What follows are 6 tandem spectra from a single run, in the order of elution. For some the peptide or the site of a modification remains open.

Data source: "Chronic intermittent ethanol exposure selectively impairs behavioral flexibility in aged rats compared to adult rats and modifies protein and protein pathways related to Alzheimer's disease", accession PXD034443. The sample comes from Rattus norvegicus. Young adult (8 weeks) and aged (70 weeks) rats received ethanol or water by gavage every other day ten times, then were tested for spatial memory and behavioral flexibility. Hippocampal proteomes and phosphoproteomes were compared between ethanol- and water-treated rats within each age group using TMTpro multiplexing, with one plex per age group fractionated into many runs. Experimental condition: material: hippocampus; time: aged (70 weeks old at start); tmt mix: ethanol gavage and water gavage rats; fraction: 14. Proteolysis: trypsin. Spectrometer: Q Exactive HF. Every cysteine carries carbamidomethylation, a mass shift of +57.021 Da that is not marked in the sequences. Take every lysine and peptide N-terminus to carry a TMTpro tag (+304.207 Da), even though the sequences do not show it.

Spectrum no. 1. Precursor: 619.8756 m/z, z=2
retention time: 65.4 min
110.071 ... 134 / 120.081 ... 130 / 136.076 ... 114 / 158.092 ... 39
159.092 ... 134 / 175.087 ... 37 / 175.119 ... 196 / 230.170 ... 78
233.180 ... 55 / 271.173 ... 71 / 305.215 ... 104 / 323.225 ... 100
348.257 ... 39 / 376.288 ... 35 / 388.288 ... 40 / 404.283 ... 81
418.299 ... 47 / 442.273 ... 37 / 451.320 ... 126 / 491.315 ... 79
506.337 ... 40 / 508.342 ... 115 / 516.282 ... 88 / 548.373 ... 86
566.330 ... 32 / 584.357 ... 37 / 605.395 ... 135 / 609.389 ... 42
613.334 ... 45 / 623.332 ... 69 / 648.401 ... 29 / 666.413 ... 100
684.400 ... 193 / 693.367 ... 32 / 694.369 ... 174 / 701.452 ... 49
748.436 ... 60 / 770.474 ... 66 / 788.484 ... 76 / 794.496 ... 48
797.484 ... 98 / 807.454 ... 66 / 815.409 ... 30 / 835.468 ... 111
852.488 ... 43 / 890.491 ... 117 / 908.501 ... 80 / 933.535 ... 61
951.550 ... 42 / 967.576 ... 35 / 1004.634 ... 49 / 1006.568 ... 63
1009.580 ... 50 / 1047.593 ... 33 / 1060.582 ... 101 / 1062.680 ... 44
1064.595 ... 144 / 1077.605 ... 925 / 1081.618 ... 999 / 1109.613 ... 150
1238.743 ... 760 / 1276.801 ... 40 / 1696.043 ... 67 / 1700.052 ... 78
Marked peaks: 136.076 (immonium Y), 158.092 (y1-NH3), 175.119 (y1), 271.173 (y2-NH3), 305.215 (cleaved tag), 376.288 (a1), 404.283 (b1), 491.315 (b2), 701.452 (b4), 748.436 (y6), 770.474 (b5-H2O), 788.484 (b5), 835.468 (y7), 933.535 (b6-H2O), 951.550 (b6), 1238.743 (prec)
Leading candidate: VSPISYLR, strong

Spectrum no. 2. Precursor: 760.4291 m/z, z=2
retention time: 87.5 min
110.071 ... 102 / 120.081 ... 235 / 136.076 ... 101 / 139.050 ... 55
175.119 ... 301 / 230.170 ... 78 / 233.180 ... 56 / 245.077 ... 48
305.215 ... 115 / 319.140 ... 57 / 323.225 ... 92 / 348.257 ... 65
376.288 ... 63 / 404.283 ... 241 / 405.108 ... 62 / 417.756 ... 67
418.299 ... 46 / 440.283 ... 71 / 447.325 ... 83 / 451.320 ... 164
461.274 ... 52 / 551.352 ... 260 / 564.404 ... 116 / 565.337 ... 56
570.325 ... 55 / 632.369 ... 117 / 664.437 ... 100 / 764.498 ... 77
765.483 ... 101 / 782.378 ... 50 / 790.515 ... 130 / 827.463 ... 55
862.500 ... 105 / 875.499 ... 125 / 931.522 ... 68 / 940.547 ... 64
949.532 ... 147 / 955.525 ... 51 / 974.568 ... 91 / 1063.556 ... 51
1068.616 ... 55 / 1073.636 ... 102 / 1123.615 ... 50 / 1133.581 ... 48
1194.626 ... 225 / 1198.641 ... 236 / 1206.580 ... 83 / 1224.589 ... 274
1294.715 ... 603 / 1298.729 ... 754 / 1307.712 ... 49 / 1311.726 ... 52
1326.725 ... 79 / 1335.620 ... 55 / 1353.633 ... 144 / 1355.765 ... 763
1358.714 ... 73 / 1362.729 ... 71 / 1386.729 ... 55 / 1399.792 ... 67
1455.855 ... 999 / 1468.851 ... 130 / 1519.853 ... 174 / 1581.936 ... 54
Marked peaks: 136.076 (immonium Y), 175.119 (y1), 305.215 (cleaved tag), 565.337 (b2), 827.463 (b4-CH4SO), 940.547 (b5-CH4SO), 955.525 (y7), 1068.616 (y8), 1519.853 (prec)
Leading candidate: M(ox)IYYLLLDR, very weak

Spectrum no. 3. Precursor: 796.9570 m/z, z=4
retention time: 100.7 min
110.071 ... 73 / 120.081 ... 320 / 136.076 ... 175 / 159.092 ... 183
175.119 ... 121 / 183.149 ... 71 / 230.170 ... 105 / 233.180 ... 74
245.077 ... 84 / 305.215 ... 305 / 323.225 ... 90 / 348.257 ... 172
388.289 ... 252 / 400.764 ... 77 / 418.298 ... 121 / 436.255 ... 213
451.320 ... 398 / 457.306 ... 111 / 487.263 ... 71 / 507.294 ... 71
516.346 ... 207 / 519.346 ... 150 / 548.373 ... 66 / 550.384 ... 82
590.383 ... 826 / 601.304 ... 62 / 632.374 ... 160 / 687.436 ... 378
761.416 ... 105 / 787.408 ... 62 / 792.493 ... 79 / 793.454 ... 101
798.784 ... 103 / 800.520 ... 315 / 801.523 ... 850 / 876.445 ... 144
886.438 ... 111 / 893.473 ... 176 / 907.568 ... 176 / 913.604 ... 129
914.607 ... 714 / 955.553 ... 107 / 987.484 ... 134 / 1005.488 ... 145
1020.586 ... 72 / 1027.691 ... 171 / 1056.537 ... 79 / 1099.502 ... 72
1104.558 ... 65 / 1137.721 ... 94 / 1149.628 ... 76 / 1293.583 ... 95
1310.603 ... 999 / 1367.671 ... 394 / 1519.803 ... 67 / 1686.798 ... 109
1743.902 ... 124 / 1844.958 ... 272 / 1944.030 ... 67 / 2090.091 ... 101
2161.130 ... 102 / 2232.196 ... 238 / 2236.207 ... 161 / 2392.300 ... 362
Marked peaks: 120.081 (immonium F), 175.119 (y1), 305.215 (cleaved tag), 519.346 (b2), 590.383 (b3), 687.436 (b4), 800.520 (b5), 913.604 (b6)
Leading candidate: TLAPLLLAFVTKPNGALESCSFAR, strong

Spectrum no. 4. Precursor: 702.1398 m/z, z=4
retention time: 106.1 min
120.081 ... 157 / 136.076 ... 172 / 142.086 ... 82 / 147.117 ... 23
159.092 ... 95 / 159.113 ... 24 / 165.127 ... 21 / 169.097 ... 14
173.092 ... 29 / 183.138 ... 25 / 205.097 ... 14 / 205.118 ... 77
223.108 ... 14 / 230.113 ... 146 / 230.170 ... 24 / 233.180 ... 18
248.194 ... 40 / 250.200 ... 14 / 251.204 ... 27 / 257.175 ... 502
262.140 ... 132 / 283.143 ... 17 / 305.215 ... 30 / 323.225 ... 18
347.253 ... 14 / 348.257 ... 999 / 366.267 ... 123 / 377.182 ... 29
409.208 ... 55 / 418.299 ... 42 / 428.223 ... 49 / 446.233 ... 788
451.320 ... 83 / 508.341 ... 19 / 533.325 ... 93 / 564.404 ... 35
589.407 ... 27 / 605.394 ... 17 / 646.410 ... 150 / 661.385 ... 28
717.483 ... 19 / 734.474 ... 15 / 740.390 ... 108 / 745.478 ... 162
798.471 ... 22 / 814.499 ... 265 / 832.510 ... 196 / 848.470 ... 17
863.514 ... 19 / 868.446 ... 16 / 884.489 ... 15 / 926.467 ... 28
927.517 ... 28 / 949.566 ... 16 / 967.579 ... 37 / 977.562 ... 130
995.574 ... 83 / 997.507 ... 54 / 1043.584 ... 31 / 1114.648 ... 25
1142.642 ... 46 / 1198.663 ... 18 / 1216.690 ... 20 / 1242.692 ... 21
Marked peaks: 136.076 (immonium Y), 159.092 (immonium W), 305.215 (cleaved tag), 451.320 (y1), 564.404 (y2), 734.474 (y4-CH4SO), 740.390 (b4), 798.471 (y4), 863.514 (y5-CH4SO), 926.467 (b5), 927.517 (y5), 997.507 (b6)
Leading candidate: GYTNWAIGLSVADLIESM(ox)LK, strong

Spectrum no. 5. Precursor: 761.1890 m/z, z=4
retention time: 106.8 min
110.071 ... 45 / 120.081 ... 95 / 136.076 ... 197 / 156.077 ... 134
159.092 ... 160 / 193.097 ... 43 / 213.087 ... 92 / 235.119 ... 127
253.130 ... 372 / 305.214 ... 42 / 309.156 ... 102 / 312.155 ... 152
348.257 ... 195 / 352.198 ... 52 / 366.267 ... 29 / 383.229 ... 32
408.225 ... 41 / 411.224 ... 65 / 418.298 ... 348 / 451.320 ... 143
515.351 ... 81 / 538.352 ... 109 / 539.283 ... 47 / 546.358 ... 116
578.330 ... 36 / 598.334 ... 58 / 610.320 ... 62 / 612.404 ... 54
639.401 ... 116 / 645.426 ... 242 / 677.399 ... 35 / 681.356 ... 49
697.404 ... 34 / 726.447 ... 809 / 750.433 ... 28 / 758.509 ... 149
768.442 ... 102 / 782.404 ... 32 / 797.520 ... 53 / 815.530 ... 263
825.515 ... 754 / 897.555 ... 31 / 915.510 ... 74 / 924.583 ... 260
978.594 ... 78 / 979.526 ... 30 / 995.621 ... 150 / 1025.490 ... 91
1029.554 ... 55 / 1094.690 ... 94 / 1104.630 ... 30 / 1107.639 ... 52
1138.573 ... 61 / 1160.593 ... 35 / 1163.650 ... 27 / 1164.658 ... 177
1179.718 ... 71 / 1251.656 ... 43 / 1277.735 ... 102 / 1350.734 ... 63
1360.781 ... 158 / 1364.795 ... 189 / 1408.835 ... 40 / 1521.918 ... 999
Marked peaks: -
Leading candidate: unknown

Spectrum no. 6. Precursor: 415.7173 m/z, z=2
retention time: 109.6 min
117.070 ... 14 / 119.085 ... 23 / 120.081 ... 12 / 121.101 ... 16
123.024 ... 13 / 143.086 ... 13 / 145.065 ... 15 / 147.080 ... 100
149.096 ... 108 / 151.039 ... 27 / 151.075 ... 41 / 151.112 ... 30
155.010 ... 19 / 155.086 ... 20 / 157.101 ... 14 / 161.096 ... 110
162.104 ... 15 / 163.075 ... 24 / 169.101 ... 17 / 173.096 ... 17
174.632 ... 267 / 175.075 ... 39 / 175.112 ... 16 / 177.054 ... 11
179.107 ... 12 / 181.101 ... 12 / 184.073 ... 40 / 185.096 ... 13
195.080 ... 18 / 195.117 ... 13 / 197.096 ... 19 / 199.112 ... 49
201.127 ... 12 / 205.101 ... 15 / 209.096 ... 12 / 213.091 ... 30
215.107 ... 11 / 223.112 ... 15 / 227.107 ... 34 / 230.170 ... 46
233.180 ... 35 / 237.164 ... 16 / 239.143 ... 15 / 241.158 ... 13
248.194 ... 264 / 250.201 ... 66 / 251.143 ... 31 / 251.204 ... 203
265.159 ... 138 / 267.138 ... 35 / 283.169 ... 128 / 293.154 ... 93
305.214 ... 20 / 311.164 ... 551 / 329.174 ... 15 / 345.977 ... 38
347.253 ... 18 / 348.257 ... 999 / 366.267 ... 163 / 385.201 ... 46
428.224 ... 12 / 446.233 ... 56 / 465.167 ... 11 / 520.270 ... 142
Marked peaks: -
Leading candidate: no confident match